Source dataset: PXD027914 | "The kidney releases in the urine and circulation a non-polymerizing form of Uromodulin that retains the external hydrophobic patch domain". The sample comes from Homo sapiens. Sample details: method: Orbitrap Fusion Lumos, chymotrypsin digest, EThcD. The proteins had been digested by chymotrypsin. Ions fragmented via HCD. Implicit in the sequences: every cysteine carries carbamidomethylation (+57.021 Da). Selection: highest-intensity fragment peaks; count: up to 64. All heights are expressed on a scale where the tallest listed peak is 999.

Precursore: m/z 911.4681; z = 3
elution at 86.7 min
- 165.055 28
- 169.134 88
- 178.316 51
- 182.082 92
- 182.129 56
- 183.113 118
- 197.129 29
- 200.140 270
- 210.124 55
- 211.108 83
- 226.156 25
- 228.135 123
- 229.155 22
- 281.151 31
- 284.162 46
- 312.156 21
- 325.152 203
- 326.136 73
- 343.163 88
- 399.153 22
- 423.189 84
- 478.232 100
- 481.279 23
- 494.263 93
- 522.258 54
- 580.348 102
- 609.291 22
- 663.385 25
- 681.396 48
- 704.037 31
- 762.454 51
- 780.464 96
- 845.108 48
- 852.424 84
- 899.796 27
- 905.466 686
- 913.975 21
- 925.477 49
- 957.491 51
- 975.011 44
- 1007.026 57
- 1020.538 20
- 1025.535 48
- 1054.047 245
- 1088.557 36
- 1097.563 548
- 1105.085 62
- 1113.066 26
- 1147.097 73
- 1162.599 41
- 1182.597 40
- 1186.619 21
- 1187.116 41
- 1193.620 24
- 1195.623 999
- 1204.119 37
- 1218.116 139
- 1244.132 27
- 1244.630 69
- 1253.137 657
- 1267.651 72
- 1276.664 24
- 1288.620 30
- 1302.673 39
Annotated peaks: y1 +Y = 182.082; y2 +V = 281.151; y7 = 852.424; y10 +LLD = 1193.620; y16²⁺ = 925.477; y17²⁺ +V = 975.011; y18²⁺ +T = 1025.535; y19²⁺ +G = 1054.047; y20²⁺ +S = 1097.563; y21²⁺ +V = 1147.097; y22²⁺ +P = 1195.623; y23²⁺ +D = 1253.137; y24²⁺ +V = 1302.673; b2 +QV = 228.135; b3 +D = 343.163; y20-H2O²⁺ = 1088.557; y22-H2O²⁺ = 1186.619; y22-NH3²⁺ = 1187.116; y23-H2O²⁺ = 1244.132; y23-NH3²⁺ = 1244.630; b2-H2O = 210.124; b2-NH3 = 211.108; b3-H2O = 325.152; b3-NH3 = 326.136; b4-NH3 = 423.189; b5-NH3 = 522.258; b6-NH3 = 609.291; b22-NH3²⁺ = 1182.597; b23-NH3²⁺ = 1218.116; b24-NH3²⁺ = 1267.651; a2 = 200.140; parent-H2O³⁺ = 905.466; int PV-CO = 169.134; int PV = 197.129; int PVS = 284.162; int VDP = 312.156
Rank 1: QVDPVSGTVTVRNGELLDRESQAVY, 0.99
Monoisotopic mass: 2731.3777 Da
Precursor mass error: +1.7 ppm
Cleavages seen: 13 of 24
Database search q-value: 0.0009
Protein: Cadherin-related family member 2 (CDHR2, Q9BYE9)
Protein positions: 530-554
Precursor neutral mass: 2731.382 Da
Order taken from the database: T10-E15, L16-D18, R19-A23